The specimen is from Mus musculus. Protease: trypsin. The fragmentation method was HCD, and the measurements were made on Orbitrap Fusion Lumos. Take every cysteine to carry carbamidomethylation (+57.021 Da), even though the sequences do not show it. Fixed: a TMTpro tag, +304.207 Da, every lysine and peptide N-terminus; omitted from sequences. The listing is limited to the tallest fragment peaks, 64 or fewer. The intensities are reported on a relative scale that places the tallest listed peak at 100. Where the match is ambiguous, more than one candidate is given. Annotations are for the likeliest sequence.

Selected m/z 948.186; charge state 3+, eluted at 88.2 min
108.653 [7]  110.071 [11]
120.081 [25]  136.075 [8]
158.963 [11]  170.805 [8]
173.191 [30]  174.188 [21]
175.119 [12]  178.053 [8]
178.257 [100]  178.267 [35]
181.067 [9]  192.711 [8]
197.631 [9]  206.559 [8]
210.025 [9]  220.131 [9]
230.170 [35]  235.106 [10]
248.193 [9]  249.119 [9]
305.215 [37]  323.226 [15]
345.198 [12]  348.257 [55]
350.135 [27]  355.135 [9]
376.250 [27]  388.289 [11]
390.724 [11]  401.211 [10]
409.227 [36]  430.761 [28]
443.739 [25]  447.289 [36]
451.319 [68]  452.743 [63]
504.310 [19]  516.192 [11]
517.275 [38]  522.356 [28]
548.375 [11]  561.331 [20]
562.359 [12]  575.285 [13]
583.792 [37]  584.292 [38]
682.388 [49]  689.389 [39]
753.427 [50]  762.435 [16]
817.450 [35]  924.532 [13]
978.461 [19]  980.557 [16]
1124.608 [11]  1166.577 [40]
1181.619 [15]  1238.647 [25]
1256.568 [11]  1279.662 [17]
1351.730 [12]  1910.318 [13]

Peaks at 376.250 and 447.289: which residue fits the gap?
The match is alanine (A): gap 71.039, residue mass 71.037.

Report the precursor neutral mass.
Computed: 2841.536 Da. Method: (m/z − 1.00728) × 3.

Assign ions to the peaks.
451.319	y1
348.257	a1
753.427	y4
682.388	y3
1166.577	b9
689.389	b5
305.215	intact tag
447.289	b2
817.450	b6
522.356	y2
376.250	b1
350.135	internal SFD
120.081	immonium F
1238.647	y11
561.331	b4
504.310	b3
1279.662	b10
980.557	y7
1181.619	y10
1351.730	y12
1124.608	y9
235.106	internal SF

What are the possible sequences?
AAGGQQSFDLLVIGGGSGGLACAK
How sure: confident